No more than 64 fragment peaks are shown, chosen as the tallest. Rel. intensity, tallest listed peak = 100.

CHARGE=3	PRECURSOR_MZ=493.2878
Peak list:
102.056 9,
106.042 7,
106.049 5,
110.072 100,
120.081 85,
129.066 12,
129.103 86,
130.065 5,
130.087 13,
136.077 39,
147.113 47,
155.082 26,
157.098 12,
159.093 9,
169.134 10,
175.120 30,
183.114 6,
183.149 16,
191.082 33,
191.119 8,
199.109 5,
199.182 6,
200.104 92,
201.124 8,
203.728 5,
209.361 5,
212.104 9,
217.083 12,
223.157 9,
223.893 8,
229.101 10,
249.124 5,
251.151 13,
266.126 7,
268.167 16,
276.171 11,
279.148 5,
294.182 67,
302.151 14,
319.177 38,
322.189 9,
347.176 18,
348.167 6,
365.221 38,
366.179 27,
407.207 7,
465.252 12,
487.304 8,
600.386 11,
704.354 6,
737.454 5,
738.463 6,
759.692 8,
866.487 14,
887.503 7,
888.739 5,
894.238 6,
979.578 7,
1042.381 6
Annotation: y1 +R = 175.120, y5 = 487.304, y6 +I = 600.386, y7 +H = 737.454, y8 +E = 866.487, y9 +L = 979.578, b2 +GV = 157.098, a2 = 129.103, internal-HIA = 322.189, imm E = 102.056, imm H = 110.072
Peptide candidates:
- GVASALLEHIAAVAR: very strong, 99%
Modified residues: none
Mass error: +0.2 ppm
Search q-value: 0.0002
Species: Streptomyces rimosus
Observed mass: 1476.842 Da

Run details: Organism of origin: Streptomyces rimosus subsp. rimosus. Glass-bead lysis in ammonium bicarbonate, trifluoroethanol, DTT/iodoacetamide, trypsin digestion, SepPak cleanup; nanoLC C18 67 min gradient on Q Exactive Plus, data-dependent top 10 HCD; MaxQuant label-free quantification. Recorded for this sample: material: cells. The digesting enzyme was trypsin. Fragments with a clear isotope pattern were recalculated as singly charged ions.